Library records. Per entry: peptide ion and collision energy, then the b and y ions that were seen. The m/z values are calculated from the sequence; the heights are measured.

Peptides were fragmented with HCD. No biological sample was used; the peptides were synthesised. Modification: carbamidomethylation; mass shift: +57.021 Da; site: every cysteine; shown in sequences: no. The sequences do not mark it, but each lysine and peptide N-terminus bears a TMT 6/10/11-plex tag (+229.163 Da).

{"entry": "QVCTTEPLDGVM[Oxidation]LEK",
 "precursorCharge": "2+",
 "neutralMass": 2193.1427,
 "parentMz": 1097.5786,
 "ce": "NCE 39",
 "Mz": [358.229, 376.276, 457.297, 505.318, 617.328, 618.402, 718.376, 765.438, 819.423, 948.466, 1036.555, 1045.519, 1158.603, 1246.691, 1273.630, 1330.651, 1429.719],
 "h": [100, 51, 43, 23, 31, 20, 26, 3, 27, 60, 2, 5, 6, 3, 23, 9, 7],
 "annotation": ["b1", "y1", "b2", "y2", "b3", "y3", "b4", "y4", "b5", "b6", "y7", "b7", "b8", "y9", "b9", "b10", "b11"]}

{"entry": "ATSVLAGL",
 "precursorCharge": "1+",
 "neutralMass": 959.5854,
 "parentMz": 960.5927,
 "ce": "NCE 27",
 "Mz": [301.207, 373.245, 402.255, 489.287, 588.355, 701.440, 772.477, 829.498],
 "h": [10, 1, 15, 23, 72, 96, 100, 32],
 "annotation": ["b1", "y4", "b2", "b3", "b4", "b5", "b6", "b7"]}

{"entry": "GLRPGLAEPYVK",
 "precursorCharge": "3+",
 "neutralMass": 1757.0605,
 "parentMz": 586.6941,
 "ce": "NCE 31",
 "Mz": [278.692, 287.192, 355.729, 368.234, 376.276, 400.276, 412.271, 447.790, 475.344, 512.311, 556.377, 560.837, 638.407, 642.369, 691.903, 735.460, 864.503, 894.572, 935.540, 1023.615, 1048.624, 1202.698, 1283.731, 1382.799],
 "h": [10, 1, 2, 29, 27, 2, 3, 9, 23, 100, 4, 12, 15, 13, 15, 86, 7, 3, 3, 18, 2, 5, 3, 4],
 "annotation": ["b3++", "b1", "b5++", "y4++", "y1", "b2", "b6++", "b7++", "y2", "b8++", "b3", "b9++", "y3", "b10++", "b11++", "y4", "y5", "b7", "y6", "b8", "y7", "y9", "b10", "b11"]}

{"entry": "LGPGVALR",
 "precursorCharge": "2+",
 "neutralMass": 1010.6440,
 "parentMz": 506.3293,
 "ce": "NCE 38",
 "Mz": [175.119, 288.203, 306.695, 343.254, 359.240, 400.276, 458.309, 515.330, 554.350, 612.383, 653.418, 669.404, 724.456, 837.540],
 "h": [100, 5, 1, 41, 4, 24, 2, 5, 40, 21, 62, 68, 77, 22],
 "annotation": ["y1", "y2", "y6++", "b1", "y3", "b2", "y4", "y5", "b4", "y6", "b5", "y7", "b6", "b7"]}